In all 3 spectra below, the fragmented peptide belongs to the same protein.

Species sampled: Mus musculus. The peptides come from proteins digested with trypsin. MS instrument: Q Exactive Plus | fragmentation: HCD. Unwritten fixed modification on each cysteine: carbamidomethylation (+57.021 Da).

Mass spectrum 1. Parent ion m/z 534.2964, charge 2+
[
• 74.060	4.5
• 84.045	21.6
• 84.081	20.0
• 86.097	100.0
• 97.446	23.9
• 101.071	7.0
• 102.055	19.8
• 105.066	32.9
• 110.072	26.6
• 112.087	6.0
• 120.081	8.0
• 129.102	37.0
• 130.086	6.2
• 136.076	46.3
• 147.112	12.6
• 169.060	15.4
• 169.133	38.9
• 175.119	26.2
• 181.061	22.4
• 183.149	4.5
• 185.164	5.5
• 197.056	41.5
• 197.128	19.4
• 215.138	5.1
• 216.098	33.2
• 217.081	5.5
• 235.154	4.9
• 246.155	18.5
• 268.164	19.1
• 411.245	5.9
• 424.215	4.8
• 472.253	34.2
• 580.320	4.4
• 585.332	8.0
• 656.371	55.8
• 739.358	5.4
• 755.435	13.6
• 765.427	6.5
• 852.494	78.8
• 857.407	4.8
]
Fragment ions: y(1) +R (175.12) | y(2) +A (246.16) | y(4) +PE (472.25) | y(5) +L (585.33) | y(6) +A (656.37) | y(7) +V (755.44) | y(8) +P (852.49) | b(2) +SQ (216.10) | internal PV-CO (169.13) | internal PV (197.13) | internal PVA (268.16) | imm E-H2O (84.05) | imm L/I (86.10) | imm Q (101.07) | imm E (102.06) | imm R-NH3 (112.09)
Match: SQPVALPEAR
Probability: 99%
Close rivals: none found

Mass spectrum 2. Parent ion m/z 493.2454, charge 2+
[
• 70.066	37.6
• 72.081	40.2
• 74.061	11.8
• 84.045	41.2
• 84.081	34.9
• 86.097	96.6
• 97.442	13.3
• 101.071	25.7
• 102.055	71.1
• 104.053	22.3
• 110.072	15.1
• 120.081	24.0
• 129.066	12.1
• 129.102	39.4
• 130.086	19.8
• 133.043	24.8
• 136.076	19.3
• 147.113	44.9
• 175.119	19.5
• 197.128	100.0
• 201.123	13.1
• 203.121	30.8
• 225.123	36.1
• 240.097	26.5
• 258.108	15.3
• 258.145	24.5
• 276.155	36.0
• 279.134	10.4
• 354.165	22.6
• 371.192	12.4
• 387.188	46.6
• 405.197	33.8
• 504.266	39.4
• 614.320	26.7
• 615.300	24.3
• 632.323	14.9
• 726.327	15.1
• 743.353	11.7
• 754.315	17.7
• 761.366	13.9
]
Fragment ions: y(1) +K (147.11) | y(2) +E (276.16) | y(3) +E (405.20) | y(4) +V (504.27) | y(5) +Q (632.32) | y(6) +E (761.37) | b(2) +[-17.0265]-QL (225.12) | b(3) +E (354.17) | y(1)-H2O (129.10) | y(1)-NH3 (130.09) | y(2)-H2O (258.15) | y(3)-H2O (387.19) | y(5)-NH3 (615.30) | y(6)-H2O (743.35) | a(1) (84.05) | a(2) (197.13) | internal EQ-H2O (240.10) | internal EQ (258.11) | internal LEQ (371.19) | imm V (72.08) | imm K-NH3 (84.08) | imm L/I (86.10) | imm Q (101.07) | imm E (102.06)
Match: [-17.0265]-QLEQVEEK
Probability: 99%
Close rivals: none found

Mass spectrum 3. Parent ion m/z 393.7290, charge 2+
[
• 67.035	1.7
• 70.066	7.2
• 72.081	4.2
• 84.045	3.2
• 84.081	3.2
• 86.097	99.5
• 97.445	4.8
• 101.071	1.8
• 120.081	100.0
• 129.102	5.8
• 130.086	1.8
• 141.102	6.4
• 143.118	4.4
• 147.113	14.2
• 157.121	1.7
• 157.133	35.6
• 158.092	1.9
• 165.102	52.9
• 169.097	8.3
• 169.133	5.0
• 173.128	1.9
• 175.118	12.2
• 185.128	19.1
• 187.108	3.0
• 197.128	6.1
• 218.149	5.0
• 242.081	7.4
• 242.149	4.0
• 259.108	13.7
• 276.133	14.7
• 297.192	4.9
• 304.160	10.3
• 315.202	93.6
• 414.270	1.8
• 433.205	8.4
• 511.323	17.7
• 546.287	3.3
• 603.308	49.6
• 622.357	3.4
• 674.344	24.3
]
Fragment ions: y(1) +K (147.11) | y(2) +A (218.15) | y(3) +P (315.20) | y(4) +V (414.27) | y(5) +P (511.32) | b(2) +FQ (276.13) | y(1)-H2O (129.10) | y(1)-NH3 (130.09) | y(3)-H2O (297.19) | y(6)-NH3 (622.36) | b(2)-NH3 (259.11) | internal PA-CO (141.10) | internal PA (169.10) | internal PV-CO (169.13) | internal PV (197.13) | imm P (70.07) | imm V (72.08) | imm Q-NH3 (84.05) | imm K-NH3 (84.08) | imm Q (101.07) | imm F (120.08)
Match: FQPVPAK
Probability: 99%
Close rivals: none found

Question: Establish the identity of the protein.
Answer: [F-actin]-monooxygenase MICAL3 (Mical3, Q8CJ19).